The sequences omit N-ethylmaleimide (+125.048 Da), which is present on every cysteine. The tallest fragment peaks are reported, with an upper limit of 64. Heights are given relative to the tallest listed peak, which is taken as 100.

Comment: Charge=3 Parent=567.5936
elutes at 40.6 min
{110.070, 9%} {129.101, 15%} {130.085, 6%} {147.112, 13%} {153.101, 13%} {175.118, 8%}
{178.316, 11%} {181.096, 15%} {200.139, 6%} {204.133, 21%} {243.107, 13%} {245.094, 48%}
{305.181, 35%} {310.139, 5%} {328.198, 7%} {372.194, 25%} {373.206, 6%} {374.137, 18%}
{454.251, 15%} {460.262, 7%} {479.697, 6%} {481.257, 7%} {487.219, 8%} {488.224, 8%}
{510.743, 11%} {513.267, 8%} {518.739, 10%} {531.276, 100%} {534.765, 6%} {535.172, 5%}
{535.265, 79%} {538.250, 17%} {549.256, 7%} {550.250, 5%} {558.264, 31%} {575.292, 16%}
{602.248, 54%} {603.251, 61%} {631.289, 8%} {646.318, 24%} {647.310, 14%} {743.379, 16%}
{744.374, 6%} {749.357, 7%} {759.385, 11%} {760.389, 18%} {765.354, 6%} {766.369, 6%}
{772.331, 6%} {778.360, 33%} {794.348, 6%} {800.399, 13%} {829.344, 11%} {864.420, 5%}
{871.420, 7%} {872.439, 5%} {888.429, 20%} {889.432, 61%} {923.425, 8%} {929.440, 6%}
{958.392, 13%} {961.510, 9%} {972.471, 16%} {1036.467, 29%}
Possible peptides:
1) LTM[+15.9949]HSGEEGPADWVR | high, 99%
PTMs: oxidation on M3
Chemical formula: C72H109N21O25S
Calculated monoisotopic mass: 1699.7624 Da
Backbone bonds with an ion: 9 of 14
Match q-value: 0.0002
Residues the ladder does not order: T2-S5, G6-E7, W13-V14
Assigned peaks:
110.070 imm H
175.118 y1
372.194 y6^2+
460.262 y3
479.697 b9^2+
549.256 y10-H2O^2+
558.264 y10^2+
575.292 y4
646.318 y5
743.379 y6
772.331 b7
794.348 y14^2+
800.399 y7
929.440 y8
958.392 b9

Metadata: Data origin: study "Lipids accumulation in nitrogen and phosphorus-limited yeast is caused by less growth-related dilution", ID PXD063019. The study covers Yarrowia lipolytica and Rhodotorula toruloides. Sample conditions: strain: IFO0880; material: cells; method: label-free data-dependent acquisition, Orbitrap Fusion Lumos. Proteolysis: trypsin. The data were collected using HCD fragmentation.